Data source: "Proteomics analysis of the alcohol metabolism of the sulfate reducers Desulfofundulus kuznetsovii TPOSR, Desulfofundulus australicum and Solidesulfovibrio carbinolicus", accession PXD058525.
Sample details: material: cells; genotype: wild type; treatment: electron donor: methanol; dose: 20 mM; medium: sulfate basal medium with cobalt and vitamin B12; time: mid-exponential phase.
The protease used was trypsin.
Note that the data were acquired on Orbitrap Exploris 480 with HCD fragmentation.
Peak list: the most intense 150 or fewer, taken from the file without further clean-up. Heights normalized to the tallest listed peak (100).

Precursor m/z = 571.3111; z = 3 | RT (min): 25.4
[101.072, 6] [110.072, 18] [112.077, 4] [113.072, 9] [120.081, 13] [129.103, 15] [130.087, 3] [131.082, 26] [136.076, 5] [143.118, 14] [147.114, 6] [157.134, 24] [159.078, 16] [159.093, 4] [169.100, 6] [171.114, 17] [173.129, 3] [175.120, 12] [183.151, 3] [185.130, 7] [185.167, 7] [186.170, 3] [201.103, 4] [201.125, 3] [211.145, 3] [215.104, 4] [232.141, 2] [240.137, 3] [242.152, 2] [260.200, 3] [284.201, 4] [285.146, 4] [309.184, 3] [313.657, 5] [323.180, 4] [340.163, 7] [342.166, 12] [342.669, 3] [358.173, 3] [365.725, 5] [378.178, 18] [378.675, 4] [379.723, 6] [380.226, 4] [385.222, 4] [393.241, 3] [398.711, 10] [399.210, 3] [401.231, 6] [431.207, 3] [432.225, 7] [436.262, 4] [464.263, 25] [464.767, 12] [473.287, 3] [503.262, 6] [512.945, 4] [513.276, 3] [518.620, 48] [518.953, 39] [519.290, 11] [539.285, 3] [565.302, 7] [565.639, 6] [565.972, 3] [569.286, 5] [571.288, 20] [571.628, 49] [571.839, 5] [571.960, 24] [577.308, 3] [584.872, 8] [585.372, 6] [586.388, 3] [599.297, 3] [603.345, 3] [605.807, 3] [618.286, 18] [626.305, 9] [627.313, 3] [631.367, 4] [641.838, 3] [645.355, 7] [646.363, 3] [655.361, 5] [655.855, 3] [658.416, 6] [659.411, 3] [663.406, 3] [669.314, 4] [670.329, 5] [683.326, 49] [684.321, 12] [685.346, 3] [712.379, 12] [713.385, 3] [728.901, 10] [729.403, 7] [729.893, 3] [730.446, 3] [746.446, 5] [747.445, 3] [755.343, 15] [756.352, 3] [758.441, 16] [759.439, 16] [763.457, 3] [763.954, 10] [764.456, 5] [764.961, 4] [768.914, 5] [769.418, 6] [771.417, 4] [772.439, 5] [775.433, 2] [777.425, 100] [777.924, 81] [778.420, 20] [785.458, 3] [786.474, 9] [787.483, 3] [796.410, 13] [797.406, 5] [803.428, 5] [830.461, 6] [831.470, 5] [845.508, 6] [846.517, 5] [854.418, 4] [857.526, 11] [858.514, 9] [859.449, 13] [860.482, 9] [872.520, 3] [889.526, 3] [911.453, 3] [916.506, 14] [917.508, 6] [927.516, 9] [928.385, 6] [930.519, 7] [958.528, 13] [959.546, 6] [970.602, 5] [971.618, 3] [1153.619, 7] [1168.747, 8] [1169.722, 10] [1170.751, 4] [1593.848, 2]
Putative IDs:
1) GTPFRPFLIGGHQER	very strong
Modifications: none
Calculated mass: 1710.8954 Da
Precursor mass error: +9.4 ppm
Matched intensity: 48%
Cleavages seen: 11 of 14
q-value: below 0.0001
Neutral mass: 1710.911 Da
Order not shown by the fragments: G1-T2, P6-F7, Q13-E14
Peaks accounted for:
101.07,immonium Q
110.07,immonium H
120.08,immonium F
131.08,a2+
159.08,b2+
175.12,y1+
285.15,y4++
313.66,y5++
342.17,y6++
342.67,y6++ iso1
398.71,y7++
399.21,y7++ iso1
401.23,PFR internal
432.23,y3+
518.62,y13+++
518.95,y13+++ iso1
519.29,y13+++ iso2
565.30,parent-H2O+++
565.64,parent-H2O+++ iso1
565.97,parent-H2O+++ iso2
569.29,y4+
577.31,y10++
626.31,y5+
627.31,y5+ iso1
645.36,PFRPF internal
646.36,PFRPF internal iso1
655.36,y11++
683.33,y6+
728.90,y12++
729.40,y12++ iso1
758.44,PFRPFL internal
759.44,PFRPFL internal iso1
768.91,y13-NH3++
769.42,y13-NH3++ iso1
775.43,a7+
777.43,y13++
777.92,y13++ iso1
778.42,y13++ iso2
796.41,y7+
797.41,y7+ iso1
803.43,b7+
916.51,b8+
917.51,b8+ iso1
1153.62,y10+
Another precursor seems to contribute: VALAQSPLLTK [z=2] - y1+ 147.11, b2+ 171.11, b3+ 284.20, y6+ 658.42, y7+ 786.47, y9+ 970.60